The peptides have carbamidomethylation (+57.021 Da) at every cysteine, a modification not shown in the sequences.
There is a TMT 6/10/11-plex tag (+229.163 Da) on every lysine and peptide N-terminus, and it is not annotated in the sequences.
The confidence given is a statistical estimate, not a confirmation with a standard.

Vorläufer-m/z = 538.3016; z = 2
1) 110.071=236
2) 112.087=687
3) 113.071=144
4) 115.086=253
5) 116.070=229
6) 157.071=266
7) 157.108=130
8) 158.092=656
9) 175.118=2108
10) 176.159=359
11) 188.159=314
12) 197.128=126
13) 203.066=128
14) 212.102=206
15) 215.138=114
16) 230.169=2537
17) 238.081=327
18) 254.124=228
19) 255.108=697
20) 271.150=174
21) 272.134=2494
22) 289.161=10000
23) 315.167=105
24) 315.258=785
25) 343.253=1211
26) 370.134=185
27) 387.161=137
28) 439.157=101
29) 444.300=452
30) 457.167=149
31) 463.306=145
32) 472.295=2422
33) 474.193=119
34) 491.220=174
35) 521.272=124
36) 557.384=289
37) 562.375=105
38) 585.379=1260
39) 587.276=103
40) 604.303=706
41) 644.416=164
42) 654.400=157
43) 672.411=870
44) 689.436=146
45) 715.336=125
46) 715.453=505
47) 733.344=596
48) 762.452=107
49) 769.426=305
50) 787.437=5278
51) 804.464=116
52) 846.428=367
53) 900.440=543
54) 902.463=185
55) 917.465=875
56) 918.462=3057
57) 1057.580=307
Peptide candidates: {"LELSDNR": 0.99}
PTMs: only the fixed ones
Monoisotopic mass: 1074.5872 Da
Precursor mass error: +1.3 ppm
Explained intensity: 76%
Neutral mass: 1074.589 Da
Stretches of unproven order: none
Marked peaks:
289.161  y2
787.437  b5
230.169  cleaved tag
272.134  y2-NH3
472.295  b2
175.118  y1
585.379  b3
343.253  b1
672.411  b4
315.258  a1
604.303  y5
112.087  imm R-NH3
158.092  y1-NH3
733.344  y6
444.300  a2
769.426  b5-H2O
557.384  a3
491.220  y4
271.150  y2-H2O
644.416  a4
654.400  b4-H2O
387.161  y3-NH3
157.108  y1-H2O
203.066  internal SD
715.336  y6-H2O
474.193  y4-NH3
587.276  y5-NH3

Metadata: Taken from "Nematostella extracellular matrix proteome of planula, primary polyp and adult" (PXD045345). The sample originates from Nematostella vectensis. Sample conditions: material: decellularized mesoglea (extracellular matrix). The peptides result from digestion with trypsin. Tandem mass spectra were obtained on Q Exactive.